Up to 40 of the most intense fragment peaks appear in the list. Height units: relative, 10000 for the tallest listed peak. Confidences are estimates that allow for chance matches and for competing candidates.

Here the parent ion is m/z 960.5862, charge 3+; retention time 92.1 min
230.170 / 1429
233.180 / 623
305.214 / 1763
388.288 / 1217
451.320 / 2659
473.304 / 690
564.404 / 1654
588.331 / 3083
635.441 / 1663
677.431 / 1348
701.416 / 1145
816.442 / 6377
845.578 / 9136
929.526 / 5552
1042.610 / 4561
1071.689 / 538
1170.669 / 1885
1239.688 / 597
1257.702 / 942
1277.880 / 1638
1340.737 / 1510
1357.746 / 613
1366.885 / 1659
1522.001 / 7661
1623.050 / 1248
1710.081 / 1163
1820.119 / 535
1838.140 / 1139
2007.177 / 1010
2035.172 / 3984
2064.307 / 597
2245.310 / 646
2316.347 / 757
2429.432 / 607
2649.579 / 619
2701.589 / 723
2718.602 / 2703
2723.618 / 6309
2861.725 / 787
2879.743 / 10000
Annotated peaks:
- cleaved tag, 305.214
- y_1, 451.320
- b_2, 473.304
- y_2, 564.404
- b_3, 588.331
- y_3, 635.441
- int PFK(+304.21), 677.431
- b_4, 701.416
- b_5, 816.442
- y_5, 845.578
- b_6, 929.526
- b_7, 1042.610
- b_8, 1170.669
- b_9-H2O, 1239.688
- b_9, 1257.702
- y_6, 1277.880
- b_10-H2O, 1340.737
- y_8, 1522.001
- y_9, 1623.050
- y_10, 1710.081
- y_11-H2O, 1820.119
- y_11, 1838.140
- a_13, 2007.177
- b_13, 2035.172
- y_13, 2064.307
- b_15, 2245.310
- b_16, 2316.347
- b_17, 2429.432
- p, 2879.743
Proposed peptide: (+304.21)-PADLDLIQSTPFK(+304.21)PLALK(+304.21)
How sure: confident, 99%
Elemental formula: C116[13C]21H226N24[15N]6O35
Calculated monoisotopic mass: 2878.7354 Da
Residues whose order the peaks leave open: P1-A2, P11-F12, P14-L15

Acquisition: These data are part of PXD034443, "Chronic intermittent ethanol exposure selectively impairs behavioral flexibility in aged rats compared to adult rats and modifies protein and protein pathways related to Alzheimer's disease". Sample organism: Rattus norvegicus. The sample: material: hippocampus; time: young adult (8 weeks old at start); tmt mix: ethanol gavage and water gavage rats; fraction: 17. Enzyme used for proteolysis: trypsin. Instrument = Q Exactive HF.